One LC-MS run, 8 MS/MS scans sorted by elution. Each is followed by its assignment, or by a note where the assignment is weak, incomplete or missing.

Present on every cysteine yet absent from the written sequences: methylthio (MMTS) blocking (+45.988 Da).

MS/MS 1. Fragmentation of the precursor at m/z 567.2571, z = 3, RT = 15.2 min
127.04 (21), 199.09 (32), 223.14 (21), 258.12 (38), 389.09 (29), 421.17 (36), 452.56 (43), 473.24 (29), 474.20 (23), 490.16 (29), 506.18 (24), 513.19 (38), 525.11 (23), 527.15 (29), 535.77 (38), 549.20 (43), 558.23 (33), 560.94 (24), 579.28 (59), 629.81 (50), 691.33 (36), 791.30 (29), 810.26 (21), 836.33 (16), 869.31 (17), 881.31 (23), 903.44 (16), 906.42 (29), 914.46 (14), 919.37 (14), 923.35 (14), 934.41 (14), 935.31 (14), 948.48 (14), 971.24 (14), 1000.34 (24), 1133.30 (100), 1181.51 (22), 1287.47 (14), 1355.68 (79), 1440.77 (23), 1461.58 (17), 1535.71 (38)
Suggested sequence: NDDAPYCSLSERRK
Match confidence: outside chance, 30%
Alternatives: none of these, favoured, 70%
Ions assigned: 1355.68 y11; 513.19 b5

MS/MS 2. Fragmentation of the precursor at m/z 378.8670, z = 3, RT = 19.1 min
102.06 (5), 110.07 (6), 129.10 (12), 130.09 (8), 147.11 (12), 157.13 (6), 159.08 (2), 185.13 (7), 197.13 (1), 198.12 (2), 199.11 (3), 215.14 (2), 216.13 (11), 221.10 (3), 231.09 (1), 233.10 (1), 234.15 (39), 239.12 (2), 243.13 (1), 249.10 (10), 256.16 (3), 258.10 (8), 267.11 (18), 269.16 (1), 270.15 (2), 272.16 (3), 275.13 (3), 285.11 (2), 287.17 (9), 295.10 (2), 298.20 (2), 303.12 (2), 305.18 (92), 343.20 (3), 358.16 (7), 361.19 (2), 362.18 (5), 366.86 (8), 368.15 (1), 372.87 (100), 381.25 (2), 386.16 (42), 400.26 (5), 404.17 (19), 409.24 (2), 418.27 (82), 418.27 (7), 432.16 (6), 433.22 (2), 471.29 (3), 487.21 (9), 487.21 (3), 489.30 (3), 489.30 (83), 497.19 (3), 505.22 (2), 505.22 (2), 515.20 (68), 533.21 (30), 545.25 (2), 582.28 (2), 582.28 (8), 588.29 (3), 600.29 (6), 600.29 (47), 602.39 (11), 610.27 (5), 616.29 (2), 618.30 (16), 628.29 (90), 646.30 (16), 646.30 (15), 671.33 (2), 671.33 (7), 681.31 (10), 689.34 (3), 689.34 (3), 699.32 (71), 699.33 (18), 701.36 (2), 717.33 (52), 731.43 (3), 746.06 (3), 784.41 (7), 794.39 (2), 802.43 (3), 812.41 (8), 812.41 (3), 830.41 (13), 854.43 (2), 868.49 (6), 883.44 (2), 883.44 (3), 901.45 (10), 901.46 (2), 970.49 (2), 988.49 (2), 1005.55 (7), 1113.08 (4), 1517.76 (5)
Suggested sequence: EHHELAIASK
Match confidence: secure, 99%
PTMs: none
Error: -3.3 ppm
Cleavages seen: 9 of 9
Ions assigned: 147.11 y1; 234.15 y2; 305.18 y3; 418.27 y4; 489.30 y5; 602.39 y6; 731.43 y7; 868.49 y8; 1005.55 y9; 267.11 b2; 404.17 b3; 533.21 b4; 646.30 b5; 717.33 b6; 830.41 b7; 901.45 b8; 988.49 b9; 129.10 y1-H2O; 130.09 y1-NH3; 216.13 y2-H2O; 287.17 y3-H2O; 400.26 y4-H2O; 471.29 y5-H2O; 249.10 b2-H2O; 386.16 b3-H2O; 515.20 b4-H2O; 258.10 b4-H2O 2+; 628.29 b5-H2O; 699.32 b6-H2O; 812.41 b7-H2O; 883.44 b8-H2O; 102.06 a1; 239.12 a2; 505.22 a4; 618.30 a5; 689.34 a6; 372.87 prec-H2O 3+; 157.13 int. LA-CO; 159.08 int. AS; 185.13 int. LA; 215.14 int. EL-CO; 243.13 int. EL; 256.16 int. AIA; 272.16 int. IAS; 275.13 int. HH; 343.20 int. AIAS; 110.07 immonium H

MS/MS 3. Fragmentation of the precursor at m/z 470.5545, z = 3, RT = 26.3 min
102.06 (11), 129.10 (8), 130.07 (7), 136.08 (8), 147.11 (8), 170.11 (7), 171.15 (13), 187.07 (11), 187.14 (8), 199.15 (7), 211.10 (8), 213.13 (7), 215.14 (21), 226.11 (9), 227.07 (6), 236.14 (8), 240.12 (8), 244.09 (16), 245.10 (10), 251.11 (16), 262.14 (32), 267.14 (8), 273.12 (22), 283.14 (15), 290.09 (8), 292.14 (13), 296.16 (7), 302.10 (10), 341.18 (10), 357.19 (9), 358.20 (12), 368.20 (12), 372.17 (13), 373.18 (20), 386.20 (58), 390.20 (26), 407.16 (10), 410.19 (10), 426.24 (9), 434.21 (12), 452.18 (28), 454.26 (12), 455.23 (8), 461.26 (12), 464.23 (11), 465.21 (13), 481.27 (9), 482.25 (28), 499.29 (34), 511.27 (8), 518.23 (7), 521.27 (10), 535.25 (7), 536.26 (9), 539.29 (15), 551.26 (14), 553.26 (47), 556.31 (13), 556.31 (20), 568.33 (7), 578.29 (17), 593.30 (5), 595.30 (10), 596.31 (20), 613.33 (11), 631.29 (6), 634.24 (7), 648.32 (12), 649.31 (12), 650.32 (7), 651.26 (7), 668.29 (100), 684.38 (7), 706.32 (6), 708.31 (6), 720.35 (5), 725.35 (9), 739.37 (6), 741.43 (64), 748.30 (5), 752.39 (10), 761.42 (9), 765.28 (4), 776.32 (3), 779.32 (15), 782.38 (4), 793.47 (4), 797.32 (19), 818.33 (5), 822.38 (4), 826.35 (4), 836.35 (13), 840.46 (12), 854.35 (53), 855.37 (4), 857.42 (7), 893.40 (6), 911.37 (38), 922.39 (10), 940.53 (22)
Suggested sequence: LTGNLGGEDYQDK
Match confidence: secure, 99%
PTMs: none
Error: -3.8 ppm
Cleavages seen: 9 of 12
Ions assigned: 262.14 y2; 390.20 y3; 553.26 y4; 668.29 y5; 797.32 y6; 854.35 y7; 911.37 y8; 215.14 b2; 386.20 b4; 499.29 b5; 556.31 b6; 613.33 b7; 129.10 y1-H2O; 535.25 y4-H2O; 651.26 y5-NH3; 779.32 y6-H2O; 836.35 y7-H2O; 368.20 b4-H2O; 481.27 b5-H2O; 482.25 b5-NH3; 596.31 b7-NH3; 725.35 b8-NH3; 187.14 a2; 187.07 int. GE; 244.09 int. QD; 302.10 int. GED; 136.08 immonium Y

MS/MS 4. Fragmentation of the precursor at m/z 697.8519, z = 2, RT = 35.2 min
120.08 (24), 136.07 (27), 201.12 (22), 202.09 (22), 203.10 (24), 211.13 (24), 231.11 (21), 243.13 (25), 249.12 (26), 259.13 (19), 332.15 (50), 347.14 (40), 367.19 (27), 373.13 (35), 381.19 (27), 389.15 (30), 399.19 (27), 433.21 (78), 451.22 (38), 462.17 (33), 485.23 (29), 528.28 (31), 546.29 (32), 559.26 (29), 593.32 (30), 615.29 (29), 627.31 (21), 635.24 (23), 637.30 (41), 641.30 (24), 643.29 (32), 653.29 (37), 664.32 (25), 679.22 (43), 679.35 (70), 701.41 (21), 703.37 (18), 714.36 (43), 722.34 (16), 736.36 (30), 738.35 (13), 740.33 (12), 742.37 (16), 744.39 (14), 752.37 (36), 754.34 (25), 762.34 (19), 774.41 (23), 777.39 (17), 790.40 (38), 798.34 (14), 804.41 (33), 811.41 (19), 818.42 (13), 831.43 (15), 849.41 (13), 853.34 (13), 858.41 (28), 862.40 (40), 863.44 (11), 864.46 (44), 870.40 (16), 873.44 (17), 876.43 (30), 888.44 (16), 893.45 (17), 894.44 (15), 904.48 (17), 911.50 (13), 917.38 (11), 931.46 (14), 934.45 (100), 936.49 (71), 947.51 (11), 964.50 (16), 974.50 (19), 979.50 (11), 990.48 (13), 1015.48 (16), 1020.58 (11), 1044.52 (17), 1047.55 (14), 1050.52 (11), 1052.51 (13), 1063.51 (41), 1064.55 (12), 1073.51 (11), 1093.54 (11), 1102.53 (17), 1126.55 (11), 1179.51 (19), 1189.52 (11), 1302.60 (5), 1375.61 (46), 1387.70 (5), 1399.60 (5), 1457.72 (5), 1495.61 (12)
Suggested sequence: VFEGLPHVGHM(+15.99)R
Match confidence: outside chance, 25%
Alternatives: none of these, favoured, 75%
Ions assigned: 615.29 y5; 752.37 y6; 849.41 y7; 433.21 b4; 546.29 b5; 936.49 b9; 528.28 b5-H2O; 120.08 immonium F

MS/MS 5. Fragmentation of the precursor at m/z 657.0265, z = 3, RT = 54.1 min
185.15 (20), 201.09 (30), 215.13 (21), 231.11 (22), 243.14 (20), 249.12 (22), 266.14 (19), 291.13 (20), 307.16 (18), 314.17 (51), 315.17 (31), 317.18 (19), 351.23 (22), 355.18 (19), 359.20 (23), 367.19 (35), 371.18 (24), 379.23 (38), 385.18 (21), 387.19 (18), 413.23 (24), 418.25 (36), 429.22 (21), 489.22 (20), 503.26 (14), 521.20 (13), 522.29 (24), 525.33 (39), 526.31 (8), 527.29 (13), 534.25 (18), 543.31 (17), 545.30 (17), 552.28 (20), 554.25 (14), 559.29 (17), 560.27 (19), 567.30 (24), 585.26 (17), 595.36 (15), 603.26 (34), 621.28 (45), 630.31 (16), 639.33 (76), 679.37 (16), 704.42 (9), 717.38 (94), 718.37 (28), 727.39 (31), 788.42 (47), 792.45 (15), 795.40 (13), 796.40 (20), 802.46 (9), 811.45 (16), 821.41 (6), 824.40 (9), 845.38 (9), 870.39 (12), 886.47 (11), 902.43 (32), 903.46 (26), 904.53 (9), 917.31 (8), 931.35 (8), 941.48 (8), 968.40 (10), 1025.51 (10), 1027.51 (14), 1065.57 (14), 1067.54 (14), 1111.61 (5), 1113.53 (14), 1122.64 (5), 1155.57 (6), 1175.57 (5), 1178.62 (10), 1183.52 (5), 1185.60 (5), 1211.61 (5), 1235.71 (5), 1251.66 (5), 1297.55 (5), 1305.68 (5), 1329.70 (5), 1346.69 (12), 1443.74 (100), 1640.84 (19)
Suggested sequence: AELVLPPALYNAPSDTGLK
Match confidence: secure, 99%
PTMs: none
Error: +0.4 ppm
Cleavages seen: 9 of 18
Ions assigned: 717.38 y7; 359.20 y7 2+; 788.42 y8; 1178.62 y11; 1346.69 y13; 1443.74 y14; 201.09 b2; 314.17 b3; 413.23 b4; 526.31 b5; 904.53 b9; 387.19 int. DTGL

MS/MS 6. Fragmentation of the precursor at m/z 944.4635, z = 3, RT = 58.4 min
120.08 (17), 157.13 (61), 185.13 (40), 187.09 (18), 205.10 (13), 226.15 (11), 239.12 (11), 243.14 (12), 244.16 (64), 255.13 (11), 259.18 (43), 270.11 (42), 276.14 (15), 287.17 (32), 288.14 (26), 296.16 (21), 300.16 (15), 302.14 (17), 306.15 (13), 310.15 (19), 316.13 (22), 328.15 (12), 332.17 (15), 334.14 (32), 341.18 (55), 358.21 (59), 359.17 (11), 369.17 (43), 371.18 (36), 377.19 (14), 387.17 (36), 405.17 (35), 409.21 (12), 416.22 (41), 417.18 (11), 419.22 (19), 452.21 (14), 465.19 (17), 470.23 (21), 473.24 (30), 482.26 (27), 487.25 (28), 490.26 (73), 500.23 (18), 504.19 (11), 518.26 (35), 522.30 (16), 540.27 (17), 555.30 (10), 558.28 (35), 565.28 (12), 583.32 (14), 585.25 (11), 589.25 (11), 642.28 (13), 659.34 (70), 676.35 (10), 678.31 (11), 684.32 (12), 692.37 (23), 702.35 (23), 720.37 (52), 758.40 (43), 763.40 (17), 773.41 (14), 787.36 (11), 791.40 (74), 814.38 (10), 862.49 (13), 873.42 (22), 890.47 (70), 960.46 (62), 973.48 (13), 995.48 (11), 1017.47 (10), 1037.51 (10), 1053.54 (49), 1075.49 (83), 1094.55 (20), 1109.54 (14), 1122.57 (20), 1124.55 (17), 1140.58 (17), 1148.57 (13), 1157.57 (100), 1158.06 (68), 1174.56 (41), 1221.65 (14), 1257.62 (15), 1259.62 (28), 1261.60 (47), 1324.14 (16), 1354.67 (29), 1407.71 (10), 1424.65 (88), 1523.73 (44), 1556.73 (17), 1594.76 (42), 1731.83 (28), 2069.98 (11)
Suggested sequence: ALEGFPGDVITHAVYSVDSDVTAENPK
Match confidence: secure, 99%
PTMs: none
Error: +0.9 ppm
Cleavages seen: 20 of 26
Ions assigned: 244.16 y2; 358.21 y3; 487.25 y4; 558.28 y5; 659.34 y6; 758.40 y7; 873.42 y8; 960.46 y9; 1075.49 y10; 1174.56 y11; 1261.60 y12; 1424.65 y13; 1523.73 y14; 1594.76 y15; 1731.83 y16; 973.48 y18 2+; 1157.57 y22 2+; 1259.62 y24 2+; 1324.14 y25 2+; 185.13 b2; 518.26 b5; 787.36 b8; 1407.71 b14; 1037.51 b20 2+; 341.18 y3-NH3; 470.23 y4-NH3; 540.27 y5-H2O; 1148.57 y22-H2O 2+; 296.16 b3-H2O; 157.13 a2; 205.10 int. GF; 239.12 int. TH; 270.11 int. PGD; 300.16 int. LEG; 310.15 int. THA; 316.13 int. EGF-H2O; 334.14 int. EGF; 359.17 int. GFPG; 369.17 int. PGDV; 482.26 int. PGDVI; 120.08 immonium F

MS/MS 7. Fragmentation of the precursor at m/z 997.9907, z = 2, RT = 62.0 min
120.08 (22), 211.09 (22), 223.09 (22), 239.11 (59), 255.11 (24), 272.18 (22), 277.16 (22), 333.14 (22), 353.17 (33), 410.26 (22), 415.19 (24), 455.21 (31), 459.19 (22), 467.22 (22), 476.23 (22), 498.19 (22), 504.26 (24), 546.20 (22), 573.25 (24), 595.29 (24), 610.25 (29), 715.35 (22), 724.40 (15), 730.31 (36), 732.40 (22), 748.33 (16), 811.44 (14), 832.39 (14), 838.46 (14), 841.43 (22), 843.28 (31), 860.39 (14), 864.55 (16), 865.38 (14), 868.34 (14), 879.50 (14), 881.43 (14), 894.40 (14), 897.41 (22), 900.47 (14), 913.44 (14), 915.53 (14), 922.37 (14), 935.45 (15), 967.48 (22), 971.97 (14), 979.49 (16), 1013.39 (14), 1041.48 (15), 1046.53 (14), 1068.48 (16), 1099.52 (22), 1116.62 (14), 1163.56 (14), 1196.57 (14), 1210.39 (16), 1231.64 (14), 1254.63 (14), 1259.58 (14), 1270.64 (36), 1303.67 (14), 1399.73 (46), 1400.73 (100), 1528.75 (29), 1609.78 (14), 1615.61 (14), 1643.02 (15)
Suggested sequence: unassigned

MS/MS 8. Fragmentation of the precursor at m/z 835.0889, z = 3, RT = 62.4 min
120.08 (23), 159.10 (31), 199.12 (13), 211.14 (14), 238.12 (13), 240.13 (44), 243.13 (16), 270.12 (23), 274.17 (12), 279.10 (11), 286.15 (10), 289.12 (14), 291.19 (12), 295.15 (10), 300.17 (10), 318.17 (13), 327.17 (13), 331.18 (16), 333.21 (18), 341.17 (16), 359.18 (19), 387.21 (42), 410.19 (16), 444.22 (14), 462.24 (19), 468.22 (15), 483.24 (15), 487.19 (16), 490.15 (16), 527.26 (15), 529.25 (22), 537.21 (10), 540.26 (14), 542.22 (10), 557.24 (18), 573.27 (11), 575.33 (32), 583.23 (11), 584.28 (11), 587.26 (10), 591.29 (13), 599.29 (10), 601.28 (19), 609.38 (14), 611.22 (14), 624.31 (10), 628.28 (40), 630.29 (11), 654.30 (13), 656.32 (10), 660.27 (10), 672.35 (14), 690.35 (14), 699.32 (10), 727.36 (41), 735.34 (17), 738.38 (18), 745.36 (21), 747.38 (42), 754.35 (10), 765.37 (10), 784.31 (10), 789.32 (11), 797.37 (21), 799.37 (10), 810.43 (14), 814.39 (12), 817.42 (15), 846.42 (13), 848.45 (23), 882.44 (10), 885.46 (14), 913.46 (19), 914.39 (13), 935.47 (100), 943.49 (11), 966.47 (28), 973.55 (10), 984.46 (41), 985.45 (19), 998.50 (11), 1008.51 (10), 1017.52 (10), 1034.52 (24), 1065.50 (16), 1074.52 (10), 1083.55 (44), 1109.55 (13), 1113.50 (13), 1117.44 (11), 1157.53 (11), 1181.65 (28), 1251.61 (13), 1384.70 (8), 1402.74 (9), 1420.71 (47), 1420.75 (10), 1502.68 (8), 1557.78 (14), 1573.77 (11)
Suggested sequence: AVWPGDMGVAVPAAFVSTGDLESVK
Match confidence: probable, 90%
PTMs: none
Error: -0.6 ppm
Cleavages seen: 9 of 24
Ions assigned: 333.21 y3; 575.33 y5; 747.38 y7; 848.45 y8; 935.47 y9; 1034.52 y10; 1420.75 y14; 984.46 b10; 1083.55 b11; 1251.61 b13; 672.35 y6-H2O; 1017.52 y10-NH3; 1402.74 y14-H2O; 966.47 b10-H2O; 1065.50 b11-H2O; 240.13 int. PAA; 120.08 immonium F

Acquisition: The peptides result from digestion with trypsin. Instrument: TripleTOF 5600.